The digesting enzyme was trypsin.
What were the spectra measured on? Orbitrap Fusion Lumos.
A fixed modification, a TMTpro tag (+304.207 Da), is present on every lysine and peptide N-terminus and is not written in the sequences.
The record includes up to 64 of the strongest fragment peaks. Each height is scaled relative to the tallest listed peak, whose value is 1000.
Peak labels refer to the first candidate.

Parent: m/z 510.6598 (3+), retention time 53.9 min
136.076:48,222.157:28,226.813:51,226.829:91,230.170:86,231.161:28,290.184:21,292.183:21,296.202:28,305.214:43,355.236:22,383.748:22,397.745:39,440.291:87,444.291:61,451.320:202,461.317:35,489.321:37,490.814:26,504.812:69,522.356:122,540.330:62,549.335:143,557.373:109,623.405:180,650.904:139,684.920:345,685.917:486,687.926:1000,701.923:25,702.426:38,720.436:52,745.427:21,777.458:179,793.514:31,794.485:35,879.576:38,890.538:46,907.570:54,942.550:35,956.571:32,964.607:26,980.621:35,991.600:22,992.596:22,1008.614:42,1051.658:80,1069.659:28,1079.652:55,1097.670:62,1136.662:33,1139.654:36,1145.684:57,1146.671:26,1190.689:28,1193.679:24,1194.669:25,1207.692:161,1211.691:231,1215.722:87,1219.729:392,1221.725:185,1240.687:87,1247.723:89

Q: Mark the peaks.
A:
  451.320 y1 +K
  522.356 y2 +A
  623.405 y3 +T
  793.514 y5 +GI
  956.571 y6 +Y
  1069.659 y7 +I
  461.317 b1 +R
  231.161 b1²⁺
  794.485 b4 +IYG
  397.745 b4²⁺
  907.570 b5 +I
  1008.614 b6 +T
  504.812 b6²⁺
  1079.652 b7 +A
  540.330 b7²⁺
  557.373 b2-NH3
  720.436 b3-NH3
  777.458 b4-NH3
  890.538 b5-NH3
  879.576 a5
  980.621 a6
  1051.658 a7
  136.076 Imm-Y
  305.214 whole tag

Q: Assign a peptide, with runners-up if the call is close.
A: RIYGITAK - high, 99%